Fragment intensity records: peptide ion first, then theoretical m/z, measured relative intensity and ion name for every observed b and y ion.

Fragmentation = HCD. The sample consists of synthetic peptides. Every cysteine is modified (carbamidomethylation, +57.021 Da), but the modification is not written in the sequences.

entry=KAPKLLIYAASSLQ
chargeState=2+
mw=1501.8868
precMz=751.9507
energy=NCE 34
> 147.076 10000 "y_1"
> 200.139 800 "b_2"
> 260.160 4099 "y_2"
> 297.192 400 "b_3"
> 347.193 400 "y_3"
> 425.287 300 "b_4"
> 434.225 400 "y_4"
> 464.305 200 "b_8++"
> 499.823 800 "b_9++"
> 505.262 200 "y_5"
> 535.342 600 "b_10++"
> 538.371 600 "b_5"
> 576.299 200 "y_6"
> 578.858 200 "b_11++"
> 622.374 100 "b_12++"
> 651.455 1200 "b_6"
> 739.362 200 "y_7"
> 764.539 1801 "b_7"
> 927.603 1100 "b_8"
> 998.640 1200 "b_9"
> 1069.677 1100 "b_10"
> 1156.709 500 "b_11"
> 1243.741 700 "b_12"
> 1303.762 100 "y_12"
> 1356.825 400 "b_13"

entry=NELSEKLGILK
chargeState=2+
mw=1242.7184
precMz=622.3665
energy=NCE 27
> 147.113 3101 "y_1"
> 244.093 10000 "b_2"
> 260.197 2800 "y_2"
> 357.177 4500 "b_3"
> 373.281 300 "y_3"
> 400.766 100 "y_7++"
> 430.302 1600 "y_4"
> 444.209 800 "b_4"
> 444.282 500 "y_8++"
> 492.772 100 "b_9++"
> 500.824 6899 "y_9++"
> 543.386 1500 "y_5"
> 549.314 100 "b_10++"
> 565.345 2800 "y_10++"
> 573.251 400 "b_5"
> 671.481 1700 "y_6"
> 701.346 300 "b_6"
> 800.524 1899 "y_7"
> 814.430 700 "b_7"
> 871.452 700 "b_8"
> 887.556 9399 "y_8"
> 984.536 1899 "b_9"
> 1000.640 5801 "y_9"
> 1097.620 1200 "b_10"
> 1129.683 100 "y_10"

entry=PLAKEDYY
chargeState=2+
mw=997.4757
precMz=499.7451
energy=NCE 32
> 182.081 10000 "y_1"
> 211.144 4600 "b_2"
> 282.181 1801 "b_3"
> 327.676 1600 "b_6++"
> 345.145 2100 "y_2"
> 409.208 2300 "b_7++"
> 410.276 900 "b_4"
> 539.319 1400 "b_5"
> 654.346 4399 "b_6"
> 717.309 2200 "y_5"
> 788.346 8799 "y_6"
> 817.409 3701 "b_7"
> 901.430 5400 "y_7"

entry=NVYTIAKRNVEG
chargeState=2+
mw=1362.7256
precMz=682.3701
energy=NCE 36
> 214.119 5801 "b_2"
> 377.182 1700 "b_3"
> 387.217 300 "y_7++"
> 443.759 600 "y_8++"
> 473.777 100 "b_8++"
> 478.230 600 "b_4"
> 494.283 700 "y_9++"
> 574.294 1500 "y_5"
> 575.814 1801 "y_10++"
> 625.349 500 "y_11++"
> 702.389 2000 "y_6"
> 773.426 7002 "y_7"
> 886.510 4500 "y_8"
> 946.547 500 "b_8"
> 987.558 7998 "y_9"
> 1150.621 10000 "y_10"

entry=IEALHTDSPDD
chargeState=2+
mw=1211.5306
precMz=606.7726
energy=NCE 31
> 134.045 1899 "y_1"
> 243.134 6699 "b_2"
> 249.072 900 "y_2"
> 314.171 1200 "b_3"
> 346.124 10000 "y_3"
> 433.157 1300 "y_4"
> 540.254 1700 "b_10++"
> 564.314 1500 "b_5"
> 780.389 1899 "b_7"
> 786.290 1200 "y_7"
> 867.421 5498 "b_8"
> 970.411 5400 "y_9"
> 1099.454 1801 "y_10"

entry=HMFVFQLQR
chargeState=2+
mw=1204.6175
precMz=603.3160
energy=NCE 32
> 175.119 1000 "y_1"
> 269.107 6699 "b_2"
> 303.178 300 "y_2"
> 416.175 1200 "b_3"
> 416.262 300 "y_3"
> 515.244 600 "b_4"
> 544.320 600 "y_4"
> 662.312 200 "b_5"
> 691.389 2300 "y_5"
> 790.457 2500 "y_6"
> 903.455 100 "b_7"
> 937.525 10000 "y_7"
> 1068.566 4900 "y_8"

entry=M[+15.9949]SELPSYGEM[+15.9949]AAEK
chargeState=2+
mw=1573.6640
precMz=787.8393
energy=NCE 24
> 147.113 100 "y_1"
> 235.075 3601 "b_2"
> 276.155 200 "y_2"
> 347.193 100 "y_3"
> 364.117 5400 "b_3"
> 418.230 100 "y_4"
> 477.201 3799 "b_4"
> 549.742 900 "y_10++"
> 565.265 200 "y_5"
> 574.254 100 "b_5"
> 606.284 300 "y_11++"
> 751.329 900 "y_7"
> 824.349 200 "b_7"
> 914.392 400 "y_8"
> 1001.424 400 "y_9"
> 1098.477 10000 "y_10"
> 1211.561 1200 "y_11"
> 1340.604 300 "y_12"

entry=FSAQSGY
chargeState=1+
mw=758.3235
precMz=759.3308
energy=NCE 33
> 182.081 4504 "y_1"
> 235.108 10000 "b_2"
> 239.103 3845 "y_2"
> 306.145 1978 "b_3"
> 326.135 2966 "y_3"
> 434.203 2966 "b_4"
> 454.193 1868 "y_4"
> 521.235 1208 "b_5"
> 525.230 769 "y_5"
> 578.257 549 "b_6"

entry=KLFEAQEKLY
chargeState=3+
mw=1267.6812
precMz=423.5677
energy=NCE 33
> 182.081 10000 "y_1"
> 242.186 4053 "b_2"
> 295.165 2701 "y_2"
> 389.255 7296 "b_3"
> 423.260 5132 "y_3"
> 518.297 6214 "b_4"
> 544.311 540 "b_9++"
> 552.303 3242 "y_4"
> 589.334 2701 "b_5"
> 680.361 540 "y_5"
> 717.393 540 "b_6"
> 846.436 1081 "b_7"